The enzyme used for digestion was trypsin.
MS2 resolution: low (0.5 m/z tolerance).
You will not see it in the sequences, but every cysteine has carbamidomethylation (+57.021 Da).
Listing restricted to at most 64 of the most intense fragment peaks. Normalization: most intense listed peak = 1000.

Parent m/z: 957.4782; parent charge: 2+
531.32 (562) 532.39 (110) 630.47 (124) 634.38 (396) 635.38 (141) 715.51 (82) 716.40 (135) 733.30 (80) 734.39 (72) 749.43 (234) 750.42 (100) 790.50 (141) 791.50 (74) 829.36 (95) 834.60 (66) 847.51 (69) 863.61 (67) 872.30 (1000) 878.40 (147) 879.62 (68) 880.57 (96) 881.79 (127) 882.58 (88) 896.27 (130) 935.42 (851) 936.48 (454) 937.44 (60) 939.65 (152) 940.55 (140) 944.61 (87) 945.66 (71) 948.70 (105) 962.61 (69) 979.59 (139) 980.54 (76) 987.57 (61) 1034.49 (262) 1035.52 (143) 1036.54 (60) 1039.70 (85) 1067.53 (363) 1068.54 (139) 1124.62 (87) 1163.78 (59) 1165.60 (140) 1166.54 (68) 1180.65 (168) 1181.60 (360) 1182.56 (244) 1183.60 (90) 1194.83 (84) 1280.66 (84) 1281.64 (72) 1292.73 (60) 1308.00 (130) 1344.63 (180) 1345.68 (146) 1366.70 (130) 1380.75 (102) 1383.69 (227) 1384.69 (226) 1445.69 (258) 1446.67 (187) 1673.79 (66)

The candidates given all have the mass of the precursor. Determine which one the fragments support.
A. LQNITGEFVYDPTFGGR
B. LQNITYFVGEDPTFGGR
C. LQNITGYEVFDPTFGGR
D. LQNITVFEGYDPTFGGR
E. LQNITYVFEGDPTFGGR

LQNITYFVGEDPTFGGR, listed as B.

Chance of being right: 0.90
Fragment matches:
y_9	935.42
y_9 isotope	936.48
y_6	634.38
y_11	1181.60
y_10	1034.49
y_13	1445.69
y_11 isotope	1182.56
y_7	749.43
y_13 isotope	1446.67
y_12	1344.63
y_8	878.40
y_12 isotope	1345.68
y_10 isotope	1035.52
y_6 isotope	635.38
b_10	1165.60
b_8	979.59
b_6-NH3	716.40
prec-H2O++	948.70
y_7 isotope	750.42
b_7	880.57
b_11	1280.66
b_6-H2O	715.51
b_6	733.30
b_8 isotope	980.54
b_11 isotope	1281.64
b_8-NH3	962.61
b_10 isotope	1166.54
b_7-NH3	863.61
b_9	1036.54